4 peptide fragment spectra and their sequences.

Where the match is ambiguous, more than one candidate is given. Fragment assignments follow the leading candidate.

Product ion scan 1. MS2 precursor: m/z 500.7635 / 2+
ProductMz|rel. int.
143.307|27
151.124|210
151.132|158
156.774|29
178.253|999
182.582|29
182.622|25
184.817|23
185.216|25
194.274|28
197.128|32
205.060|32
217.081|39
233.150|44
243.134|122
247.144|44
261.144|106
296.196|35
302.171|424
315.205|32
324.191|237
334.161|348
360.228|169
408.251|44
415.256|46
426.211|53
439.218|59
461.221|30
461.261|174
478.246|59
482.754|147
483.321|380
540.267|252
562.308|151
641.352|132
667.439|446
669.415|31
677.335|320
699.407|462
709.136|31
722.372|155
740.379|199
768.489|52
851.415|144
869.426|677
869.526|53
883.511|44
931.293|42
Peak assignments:
| m/z | ion |
|---|---|
| 197.128 | a2 |
| 243.134 | y2-H2O |
| 261.144 | y2 |
| 296.196 | a3 |
| 302.171 | internal-TTV |
| 324.191 | b3 |
| 439.218 | b4 |
| 461.261 | y4 |
| 540.267 | b5 |
| 562.308 | y5 |
| 677.335 | y6 |
| 722.372 | b7-H2O |
| 740.379 | b7 |
| 851.415 | b8-H2O |
| 869.426 | b8 |
Likeliest peptide: (-17.03)-QLVDTTVEL (firm, 99%)
Calculated mass: 999.5124 Da | Backbone bonds with an ion: 5 of 8 | Residues whose order the peaks leave open: Q1-V3, T6-V7

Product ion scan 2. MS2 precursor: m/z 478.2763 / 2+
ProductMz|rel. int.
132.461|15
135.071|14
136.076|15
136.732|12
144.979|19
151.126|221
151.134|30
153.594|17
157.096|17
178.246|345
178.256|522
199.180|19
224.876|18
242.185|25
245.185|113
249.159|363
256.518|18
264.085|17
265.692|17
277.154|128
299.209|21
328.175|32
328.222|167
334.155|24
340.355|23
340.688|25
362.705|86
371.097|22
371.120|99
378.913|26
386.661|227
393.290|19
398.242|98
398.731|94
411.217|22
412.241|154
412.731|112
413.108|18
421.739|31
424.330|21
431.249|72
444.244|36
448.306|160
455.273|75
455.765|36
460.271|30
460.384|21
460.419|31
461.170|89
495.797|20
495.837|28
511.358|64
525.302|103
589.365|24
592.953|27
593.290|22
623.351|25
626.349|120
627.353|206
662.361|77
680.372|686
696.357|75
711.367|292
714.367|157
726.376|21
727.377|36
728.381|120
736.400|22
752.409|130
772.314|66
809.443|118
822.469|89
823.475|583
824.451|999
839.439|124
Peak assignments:
| m/z | ion |
|---|---|
| 242.185 | b2 |
| 245.185 | y2 |
| 299.209 | b3 |
| 412.731 | b8(2+) |
| 431.249 | y4 |
| 525.302 | b5 |
| 696.357 | y7-H2O |
| 711.367 | b7 |
| 714.367 | y7 |
| 809.443 | y8-H2O |
| 824.451 | b8 |
Likeliest peptide: KLGPEGELL (firm, 98%)
Calculated mass: 954.5386 Da | Backbone bonds with an ion: 5 of 8 | Residues whose order the peaks leave open: K1-L2, P4-E5, G6-E7
Another precursor seems to contribute: YLGPHIASV, 2+, precursor 478.76. Ions: b2 277.154, y6 623.351, y7 680.372, b7 752.409, b8 839.439

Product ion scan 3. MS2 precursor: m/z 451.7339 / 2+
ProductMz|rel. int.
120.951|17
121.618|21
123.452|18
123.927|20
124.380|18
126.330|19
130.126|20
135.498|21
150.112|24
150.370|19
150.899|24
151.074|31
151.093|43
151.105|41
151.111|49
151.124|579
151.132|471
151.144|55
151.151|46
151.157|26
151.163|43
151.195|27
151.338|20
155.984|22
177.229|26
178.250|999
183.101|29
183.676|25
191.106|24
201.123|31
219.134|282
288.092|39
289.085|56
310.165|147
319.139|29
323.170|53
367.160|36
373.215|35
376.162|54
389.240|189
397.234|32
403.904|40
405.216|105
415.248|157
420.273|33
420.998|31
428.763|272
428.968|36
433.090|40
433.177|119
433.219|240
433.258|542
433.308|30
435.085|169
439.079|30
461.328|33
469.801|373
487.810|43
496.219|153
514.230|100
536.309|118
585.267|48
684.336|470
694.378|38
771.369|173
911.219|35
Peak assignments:
| m/z | ion |
|---|---|
| 201.123 | y2-H2O |
| 219.134 | y2 |
| 367.160 | b4 |
| 389.240 | y4 |
| 405.216 | internal-SFAV |
| 496.219 | b5-H2O |
| 514.230 | b5 |
| 536.309 | y5 |
| 585.267 | b6 |
| 684.336 | b7 |
| 694.378 | y7 |
| 771.369 | b8 |
Likeliest peptide: (-17.03)-QPASFAVSL (firm, 99%)
Calculated mass: 901.4545 Da | Backbone bonds with an ion: 6 of 8 | Residues whose order the peaks leave open: Q1-P2, A3-S4

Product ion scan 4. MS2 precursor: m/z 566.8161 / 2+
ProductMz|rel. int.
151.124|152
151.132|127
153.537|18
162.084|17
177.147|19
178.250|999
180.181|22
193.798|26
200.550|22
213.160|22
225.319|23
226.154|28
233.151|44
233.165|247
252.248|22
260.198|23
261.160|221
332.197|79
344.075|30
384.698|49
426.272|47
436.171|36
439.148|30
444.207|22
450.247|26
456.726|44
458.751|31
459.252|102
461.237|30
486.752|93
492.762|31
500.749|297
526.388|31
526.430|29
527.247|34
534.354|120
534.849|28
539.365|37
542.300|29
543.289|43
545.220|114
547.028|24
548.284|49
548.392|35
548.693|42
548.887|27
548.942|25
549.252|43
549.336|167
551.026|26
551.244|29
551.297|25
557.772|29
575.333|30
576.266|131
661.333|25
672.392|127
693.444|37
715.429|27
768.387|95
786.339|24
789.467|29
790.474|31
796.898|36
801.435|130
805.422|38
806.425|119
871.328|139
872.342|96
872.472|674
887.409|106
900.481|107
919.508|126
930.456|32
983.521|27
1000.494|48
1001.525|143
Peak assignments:
| m/z | ion |
|---|---|
| 233.151 | y2 |
| 233.165 | a2 |
| 261.160 | b2 |
| 332.197 | b3 |
| 426.272 | internal-PKVT |
| 461.237 | b4 |
| 576.266 | b5 |
| 672.392 | y6 |
| 801.435 | y7 |
| 872.472 | y8 |
| 900.481 | b8 |
| 983.521 | b9-H2O |
| 1001.525 | b9 |
Likeliest peptide: FLAEDPKVTL (firm, 99%)
Calculated mass: 1131.6176 Da | Backbone bonds with an ion: 6 of 9 | Residues whose order the peaks leave open: F1-L2, P6-V8

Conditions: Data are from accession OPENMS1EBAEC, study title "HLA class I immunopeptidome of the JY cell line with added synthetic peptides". The specimen is from Homo sapiens. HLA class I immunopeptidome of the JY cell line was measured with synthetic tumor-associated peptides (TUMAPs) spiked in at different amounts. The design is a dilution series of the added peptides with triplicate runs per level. The peptides were not produced by a protease digestion step. Peptides were fragmented with CID.